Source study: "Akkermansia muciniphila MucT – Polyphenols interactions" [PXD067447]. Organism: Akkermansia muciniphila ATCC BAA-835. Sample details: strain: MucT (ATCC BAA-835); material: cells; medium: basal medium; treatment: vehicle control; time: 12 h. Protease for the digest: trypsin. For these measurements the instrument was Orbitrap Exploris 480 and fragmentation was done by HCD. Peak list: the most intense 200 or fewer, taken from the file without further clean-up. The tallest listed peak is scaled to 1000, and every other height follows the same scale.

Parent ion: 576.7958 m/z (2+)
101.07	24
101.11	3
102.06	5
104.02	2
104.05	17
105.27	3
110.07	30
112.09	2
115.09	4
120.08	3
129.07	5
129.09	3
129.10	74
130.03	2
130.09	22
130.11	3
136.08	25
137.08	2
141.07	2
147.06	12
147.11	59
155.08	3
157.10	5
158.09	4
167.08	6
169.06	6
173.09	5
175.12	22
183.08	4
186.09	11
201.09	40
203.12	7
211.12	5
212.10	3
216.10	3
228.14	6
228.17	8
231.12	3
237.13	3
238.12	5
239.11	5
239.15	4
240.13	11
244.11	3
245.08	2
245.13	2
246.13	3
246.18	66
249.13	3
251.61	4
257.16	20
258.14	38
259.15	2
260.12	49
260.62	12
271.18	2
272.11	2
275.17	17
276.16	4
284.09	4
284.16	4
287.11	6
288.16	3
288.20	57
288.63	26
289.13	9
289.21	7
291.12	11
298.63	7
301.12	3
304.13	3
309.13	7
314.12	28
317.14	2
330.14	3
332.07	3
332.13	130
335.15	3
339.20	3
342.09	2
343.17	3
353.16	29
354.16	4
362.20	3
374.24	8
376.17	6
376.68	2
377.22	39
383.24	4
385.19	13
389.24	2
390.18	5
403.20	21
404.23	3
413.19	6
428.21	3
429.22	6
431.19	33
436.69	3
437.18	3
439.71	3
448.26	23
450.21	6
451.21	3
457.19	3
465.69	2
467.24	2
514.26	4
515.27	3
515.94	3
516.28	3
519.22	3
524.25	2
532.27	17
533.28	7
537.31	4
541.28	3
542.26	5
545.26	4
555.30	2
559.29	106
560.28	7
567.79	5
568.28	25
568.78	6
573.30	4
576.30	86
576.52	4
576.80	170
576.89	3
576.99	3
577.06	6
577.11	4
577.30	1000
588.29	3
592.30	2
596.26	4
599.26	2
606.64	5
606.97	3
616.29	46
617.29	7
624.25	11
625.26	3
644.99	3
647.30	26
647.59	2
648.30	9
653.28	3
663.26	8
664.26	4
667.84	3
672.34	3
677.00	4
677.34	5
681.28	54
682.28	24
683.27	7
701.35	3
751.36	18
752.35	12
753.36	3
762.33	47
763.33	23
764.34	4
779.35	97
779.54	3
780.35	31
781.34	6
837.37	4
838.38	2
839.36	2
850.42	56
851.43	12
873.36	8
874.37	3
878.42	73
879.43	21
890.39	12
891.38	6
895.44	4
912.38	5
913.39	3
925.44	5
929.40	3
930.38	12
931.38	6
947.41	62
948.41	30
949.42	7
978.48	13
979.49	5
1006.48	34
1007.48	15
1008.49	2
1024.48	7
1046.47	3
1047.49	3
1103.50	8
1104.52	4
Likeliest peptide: ARDMAAYVQK
Reliability: 0.99
Modified residues: none
Formula: C49H81N15O15S
Calculated mass: 1151.5757 Da
Precursor mass error: +1.1 ppm
Organism: Akkermansia muciniphila
Precursor neutral mass: 1151.577 Da
Residues whose order the peaks leave open: A1-R2, M4-A5
Explained peaks:
101.07 Q immonium
101.11 K immonium
104.05 M immonium
112.09 R-NH3 immonium
129.10 y1-H2O
130.09 y1-NH3
130.11 y1-H2O+i
136.08 Y immonium
137.08 Y immonium+i
147.11 y1
211.12 b2-NH3
257.16 y2-H2O
258.14 y2-NH3
259.15 y2-NH3+i
275.17 y2
343.17 b3
374.24 y3
390.18 b7(2+)
431.19 b8-NH3(2+)
437.18 MAAY internal
439.71 b8(2+)
457.19 b4-NH3
532.27 y9-H2O(2+)
537.31 y4
545.26 b5
567.79 parent-H2O(2+)
568.28 parent-NH3(2+)
568.78 parent-NH3(2+)+i
576.80 parent(2+)
588.29 a6
599.26 b6-NH3
616.29 b6
617.29 b6+i
751.36 a7
752.35 a7+i
753.36 a7+2i
762.33 b7-NH3
763.33 b7-NH3+i
764.34 b7-NH3+2i
779.35 b7
780.35 b7+i
850.42 a8
851.43 a8+i
878.42 b8
879.43 b8+i
925.44 y8
978.48 a9
1006.48 b9
1007.48 b9+i